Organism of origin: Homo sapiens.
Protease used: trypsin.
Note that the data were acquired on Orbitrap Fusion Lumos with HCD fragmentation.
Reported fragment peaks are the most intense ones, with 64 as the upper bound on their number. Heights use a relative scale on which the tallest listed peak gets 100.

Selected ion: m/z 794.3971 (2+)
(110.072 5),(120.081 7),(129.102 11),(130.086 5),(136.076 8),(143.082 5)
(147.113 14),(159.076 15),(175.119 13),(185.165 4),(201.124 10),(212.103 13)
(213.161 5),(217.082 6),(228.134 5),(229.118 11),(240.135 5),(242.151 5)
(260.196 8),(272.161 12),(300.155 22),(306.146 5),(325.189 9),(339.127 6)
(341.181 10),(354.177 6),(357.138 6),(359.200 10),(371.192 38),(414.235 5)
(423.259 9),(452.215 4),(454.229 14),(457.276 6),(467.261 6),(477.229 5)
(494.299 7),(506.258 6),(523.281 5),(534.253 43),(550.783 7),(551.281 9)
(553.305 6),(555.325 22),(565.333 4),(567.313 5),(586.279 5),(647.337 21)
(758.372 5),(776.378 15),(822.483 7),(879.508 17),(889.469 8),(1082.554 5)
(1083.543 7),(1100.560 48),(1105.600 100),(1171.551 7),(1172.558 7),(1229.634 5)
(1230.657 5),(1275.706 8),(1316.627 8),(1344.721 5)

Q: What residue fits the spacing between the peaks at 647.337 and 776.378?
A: Between the peaks lies a gap of 129.041, matching glutamate (E), for which the residue mass is 129.043.

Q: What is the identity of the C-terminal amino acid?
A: Lysine, symbol K.

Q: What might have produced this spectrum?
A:
1) TGLSEPNLEIGTNDK (almost certain)

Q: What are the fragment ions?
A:
y10: 1100.56
y5: 534.25
int EIG: 300.16
y6: 647.34
b2: 159.08
y7: 776.38
int EPNL: 454.23
y1: 147.11
b3: 272.16
y1-H2O: 129.10
b4-H2O: 341.18
y10++ M+1: 551.28
int PNL: 325.19
y12: 1316.63
y8: 889.47
y10++: 550.78
y4: 477.23
y7-H2O: 758.37
int PNLEI: 567.31
y10-H2O: 1082.55
y1-NH3: 130.09

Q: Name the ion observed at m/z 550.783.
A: m/z 550.783 is assigned as y10++, that is, the last 10 residues (PNLEIGTNDK), charge 2+.

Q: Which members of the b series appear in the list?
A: b2 and b3.

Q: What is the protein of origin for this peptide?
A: NEDD4-binding protein 2 (N4BP2, Q86UW6), residues 903 to 917.

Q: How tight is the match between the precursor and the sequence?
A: Calc. m/z 794.3967, error +0.5 ppm.